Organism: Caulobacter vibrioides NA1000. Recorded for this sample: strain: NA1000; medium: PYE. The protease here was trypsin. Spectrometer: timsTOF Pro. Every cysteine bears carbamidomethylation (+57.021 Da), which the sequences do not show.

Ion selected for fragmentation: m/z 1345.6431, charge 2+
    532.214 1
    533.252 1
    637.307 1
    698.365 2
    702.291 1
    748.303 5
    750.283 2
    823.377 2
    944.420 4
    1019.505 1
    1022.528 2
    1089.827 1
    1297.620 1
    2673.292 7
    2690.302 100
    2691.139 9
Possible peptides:
#1 VSTDEDTPVPSVTPVFPVADWFER - 0.90
Theoretical neutral mass: 2689.2912 Da; Share of listed intensity explained: 81%; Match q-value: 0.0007; Taxon: Caulobacter vibrioides; Residues the ladder does not order: V1-D6, P8-V9, P10-F16, P17-V18, A19-D20, W21-R24
Matched peaks: 637.307 y4 | 748.303 b7 | 823.377 y6 | 944.420 b9 | 1019.505 y8 | 1022.528 y18^2 | 2690.302 precursor